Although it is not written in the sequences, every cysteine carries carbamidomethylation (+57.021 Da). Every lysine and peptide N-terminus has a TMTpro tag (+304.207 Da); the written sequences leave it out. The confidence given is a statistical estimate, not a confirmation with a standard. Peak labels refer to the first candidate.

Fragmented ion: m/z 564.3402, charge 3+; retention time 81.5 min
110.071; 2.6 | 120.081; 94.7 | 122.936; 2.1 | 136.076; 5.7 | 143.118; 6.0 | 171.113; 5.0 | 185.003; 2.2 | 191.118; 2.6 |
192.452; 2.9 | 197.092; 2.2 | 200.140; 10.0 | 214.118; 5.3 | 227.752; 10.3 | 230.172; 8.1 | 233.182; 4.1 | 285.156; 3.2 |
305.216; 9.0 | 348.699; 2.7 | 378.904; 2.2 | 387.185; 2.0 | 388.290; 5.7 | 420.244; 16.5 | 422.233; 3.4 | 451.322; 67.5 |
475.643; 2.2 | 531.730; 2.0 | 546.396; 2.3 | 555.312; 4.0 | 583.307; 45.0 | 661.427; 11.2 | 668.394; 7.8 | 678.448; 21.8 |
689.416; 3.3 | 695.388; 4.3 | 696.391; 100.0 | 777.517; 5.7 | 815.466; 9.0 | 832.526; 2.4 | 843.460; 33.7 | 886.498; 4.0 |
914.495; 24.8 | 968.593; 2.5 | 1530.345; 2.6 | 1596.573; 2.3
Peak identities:
451.322	y1
678.448	y3
777.517	y4
420.244	b1
583.307	b2
696.391	b3
843.460	b4
914.495	b5
546.396	y2-18
661.427	y3-17
555.312	a2
668.394	a3
815.466	a4
886.498	a5
143.118	AV-28 internal
171.113	AV internal
214.118	VN internal
285.156	AVN internal
120.081	imm F
136.076	imm Y
305.216	intact tag
Possible peptides:
1) DYLFAVNIK 0.99
Modifications: only the fixed ones | Molecular formula: C68[13C]14H129N13[15N]4O20 | Calculated monoisotopic mass: 1689.9951 Da | Precursor mass error: +2.2 ppm | Matched intensity: 85% | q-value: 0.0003 | From protein: Cap-specific mRNA (nucleoside-2'-O-)-methyltransferase 1 (CMTR1, Q8N1G2) | Protein's organism: Homo sapiens | Observed mass: 1689.999 Da | Stretches of unproven order: N7-I8

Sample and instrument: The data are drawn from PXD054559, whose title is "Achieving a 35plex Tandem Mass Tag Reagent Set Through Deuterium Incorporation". Sample from Homo sapiens. The sample: material: cells. The proteins underwent trypsin digestion. How were the ions fragmented? By HCD.